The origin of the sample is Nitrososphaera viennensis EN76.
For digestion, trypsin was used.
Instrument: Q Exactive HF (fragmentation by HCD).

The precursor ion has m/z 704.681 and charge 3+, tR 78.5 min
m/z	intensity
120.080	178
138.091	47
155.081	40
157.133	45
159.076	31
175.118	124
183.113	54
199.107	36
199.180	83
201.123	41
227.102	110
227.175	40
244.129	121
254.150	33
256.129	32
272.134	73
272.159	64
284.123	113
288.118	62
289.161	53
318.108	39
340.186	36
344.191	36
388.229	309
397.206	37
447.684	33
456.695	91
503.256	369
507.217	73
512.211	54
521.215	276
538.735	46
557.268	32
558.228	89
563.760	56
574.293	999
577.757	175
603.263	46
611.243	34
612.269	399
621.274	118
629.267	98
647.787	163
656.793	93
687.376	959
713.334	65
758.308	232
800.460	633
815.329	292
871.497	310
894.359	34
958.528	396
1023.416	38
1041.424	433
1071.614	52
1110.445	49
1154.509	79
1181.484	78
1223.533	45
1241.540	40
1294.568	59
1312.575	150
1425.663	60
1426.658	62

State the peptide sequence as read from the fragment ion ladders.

For precursor m/z 704.681 and charge 3+: neutral mass 2111.021 Da.

With water plus a proton (19.018) as the starting point, the y ladder from the C-terminus reads:
y1 175.118: +156.100 = R
y2 289.161: +114.043 = N
y3 388.229: +99.068 = V
y4 503.256: +115.027 = D
y5 574.293: +71.037 = A
y6 687.376: +113.083 = L/I
y7 800.460: +113.084 = L/I
y8 871.497: +71.037 = A
y9 958.528: +87.031 = S
y10 1071.614: +113.086 = L/I
Gap from the last y ion to MH+: 1040.41 = a stretch of undetermined residues

b ions in order from the N-terminus, measured from a proton (1.007):
b ion 558.228: +557.221 = a stretch of undetermined residues
b ion 629.267: +71.039 = A
b ion 758.308: +129.041 = E
b ion 815.329: +57.021 = G
b ion 1041.424: +226.095 = perhaps E + P (order unknown)
b ion 1154.509: +113.085 = L/I
b ion 1241.540: +87.031 = S
b ion 1312.575: +71.035 = A
b ion 1425.663: +113.088 = L/I

These steps get as far as <gap 557.221>AEG<gap 226.095>LSALLADVNR, leaving the gaps open. Each L may be isoleucine.

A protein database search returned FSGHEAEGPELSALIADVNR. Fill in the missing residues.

FSGHE accounts for the 557.221 gap (calc. 557.223).
PE accounts for the 226.095 gap (calc. 226.095).
Its calculated mass is 2111.028 Da, and the precursor gives 2111.021.

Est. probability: 99%
Fragment assignments: y1 175.118, y2 289.161, y3 388.229, y4 503.256, y5 574.293, y6 687.376, y6++ 344.191, y7 800.460, y8 871.497, y9 958.528, y10 1071.614, b5 558.228, b6 629.267, b7 758.308, b8 815.329, b9++ 456.695, b10 1041.424, b10++ 521.215, b11 1154.509, b11++ 577.757, b12 1241.540, b12++ 621.274, b13 1312.575, b13++ 656.793, b14 1425.663, b14++ 713.334, y2-NH3 272.134, y5-NH3 557.268, b10-H2O 1023.416, b10-H2O++ 512.211, b12-H2O 1223.533, b12-H2O++ 612.269, b13-H2O 1294.568, b13-H2O++ 647.787, GP internal 155.081, SA internal 159.076, LS-H2O internal 183.113, PE-CO internal 199.107, LI-CO internal 199.180, LS internal 201.123, PE internal 227.102, LI internal 227.175, LSA-H2O internal 254.150, LSA internal 272.159, EGP internal 284.123, PEL internal 340.186, GPEL internal 397.206, immonium F 120.080, b14 13C 1426.658